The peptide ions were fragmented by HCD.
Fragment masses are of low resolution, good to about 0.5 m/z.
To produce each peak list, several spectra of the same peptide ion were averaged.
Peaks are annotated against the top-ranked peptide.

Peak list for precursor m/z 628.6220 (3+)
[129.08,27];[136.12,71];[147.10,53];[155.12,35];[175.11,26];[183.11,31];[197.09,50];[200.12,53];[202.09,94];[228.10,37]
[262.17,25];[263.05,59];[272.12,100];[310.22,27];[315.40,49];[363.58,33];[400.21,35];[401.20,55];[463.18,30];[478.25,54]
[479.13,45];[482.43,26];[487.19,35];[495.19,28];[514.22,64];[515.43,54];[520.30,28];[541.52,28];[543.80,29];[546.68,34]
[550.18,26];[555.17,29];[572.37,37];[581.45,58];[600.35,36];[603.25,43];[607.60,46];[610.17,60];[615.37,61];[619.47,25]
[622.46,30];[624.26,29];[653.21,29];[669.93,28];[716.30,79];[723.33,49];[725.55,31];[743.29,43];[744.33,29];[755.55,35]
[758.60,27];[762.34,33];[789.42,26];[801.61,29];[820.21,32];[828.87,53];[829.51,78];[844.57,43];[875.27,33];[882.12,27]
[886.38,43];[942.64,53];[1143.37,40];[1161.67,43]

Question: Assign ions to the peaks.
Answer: 175.11 (y_1 +R), 272.12 (y_2 +P), 401.20 (y_3 +E), 514.22 (y_4 +L), 615.37 (y_5 +T), 743.29 (y_6 +Q), 844.57 (y_7 +T), 1161.67 (y_10 +PGY), 581.45 (y_10 2+), 263.05 (b_2 +DM[Oxidation]), 723.33 (b_6), 820.21 (b_7 +P), 495.19 (y_8-H2O 2+), 624.26 (a_5), 136.12 (imm Y)

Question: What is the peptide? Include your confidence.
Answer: DM[Oxidation]EM[Oxidation]LAPGYTQTLEPR (99%)

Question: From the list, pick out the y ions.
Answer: y1, y2, y3, y4, y5, y6, y7 and y10.

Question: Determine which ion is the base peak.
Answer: The peak at m/z 272.12 is the ion y_2, which here means the last 2 residues (PR), charge 1+.